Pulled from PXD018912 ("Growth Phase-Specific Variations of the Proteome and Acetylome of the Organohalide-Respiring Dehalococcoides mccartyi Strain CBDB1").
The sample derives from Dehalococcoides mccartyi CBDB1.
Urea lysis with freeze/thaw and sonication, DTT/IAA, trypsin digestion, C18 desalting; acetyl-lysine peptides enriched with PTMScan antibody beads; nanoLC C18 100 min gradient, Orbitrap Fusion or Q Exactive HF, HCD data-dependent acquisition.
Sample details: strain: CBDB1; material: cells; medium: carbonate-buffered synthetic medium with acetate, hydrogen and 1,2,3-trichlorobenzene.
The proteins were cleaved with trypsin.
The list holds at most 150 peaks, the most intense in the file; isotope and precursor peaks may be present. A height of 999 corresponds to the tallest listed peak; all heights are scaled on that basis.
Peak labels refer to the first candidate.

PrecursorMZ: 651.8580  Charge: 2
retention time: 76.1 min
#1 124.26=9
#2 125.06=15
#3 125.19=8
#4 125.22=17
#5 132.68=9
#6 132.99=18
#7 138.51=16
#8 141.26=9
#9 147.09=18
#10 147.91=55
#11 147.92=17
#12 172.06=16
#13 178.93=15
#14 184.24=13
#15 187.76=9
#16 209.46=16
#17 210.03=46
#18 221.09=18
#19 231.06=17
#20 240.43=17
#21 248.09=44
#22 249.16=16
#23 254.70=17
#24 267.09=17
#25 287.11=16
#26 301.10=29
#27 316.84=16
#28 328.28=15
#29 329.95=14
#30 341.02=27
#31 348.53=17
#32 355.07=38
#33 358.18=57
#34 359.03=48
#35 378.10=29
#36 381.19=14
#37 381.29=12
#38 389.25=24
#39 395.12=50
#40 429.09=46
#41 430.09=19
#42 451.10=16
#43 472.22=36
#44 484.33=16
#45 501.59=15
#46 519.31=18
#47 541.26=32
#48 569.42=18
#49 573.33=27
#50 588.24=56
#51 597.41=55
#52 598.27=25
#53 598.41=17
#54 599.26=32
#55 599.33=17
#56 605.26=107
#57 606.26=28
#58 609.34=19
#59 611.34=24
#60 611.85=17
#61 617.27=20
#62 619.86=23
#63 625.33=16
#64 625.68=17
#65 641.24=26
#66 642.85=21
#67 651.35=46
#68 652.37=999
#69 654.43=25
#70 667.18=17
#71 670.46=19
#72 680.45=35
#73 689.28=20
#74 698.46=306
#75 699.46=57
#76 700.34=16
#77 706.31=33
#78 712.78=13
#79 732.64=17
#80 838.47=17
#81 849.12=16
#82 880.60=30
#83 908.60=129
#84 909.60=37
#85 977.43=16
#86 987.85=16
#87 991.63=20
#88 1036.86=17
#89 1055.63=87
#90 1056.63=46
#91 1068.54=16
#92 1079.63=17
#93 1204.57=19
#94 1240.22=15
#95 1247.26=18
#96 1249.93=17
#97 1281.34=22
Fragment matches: y(2) +ND at 248.09; y(3) +M(ox) at 395.12; y(5) +PL at 605.26; y(6) +T at 706.31; b(4) at 484.33; b(5) +L at 597.41; b(6) +T at 698.46; b(8) +PL at 908.60; b(9) +M(ox) at 1055.63; y(2)-NH3 at 231.06; y(3)-NH3 at 378.10; y(5)-CH4SO at 541.26; y(5)-NH3 at 588.24; y(6)-NH3 at 689.28; b(6)-H2O at 680.45; b(7)-H2O++ at 389.25; b(9)-CH4SO at 991.63; b(9)-H2O++ at 519.31; a(5) at 569.42; a(6) at 670.46; a(8) at 880.60; precursor-CH4SO++ at 619.86; precursor-H2O++ at 642.85; int. PLM(ox) at 358.18; int. PLM(ox)N at 472.22; b(5) iso1 at 598.41; y(5) iso1 at 606.26; b(6) iso1 at 699.46; b(8) iso1 at 909.60; b(9) iso1 at 1056.63
Interpretation: RLLTLTPLM(ox)ND (confidence 99%)
PTMs: oxidation on M9; Elemental formula: C56H99N15O18S; Calculated monoisotopic mass: 1301.7013 Da; Cleavages seen: 5 of 10; Source protein: Citrate (Re)-synthase (cbdbA1708, P0DO96); Position in protein: 405-415; Protein's organism: Dehalococcoides mccartyi; Stretches of unproven order: R1-T4, P7-L8, N10-D11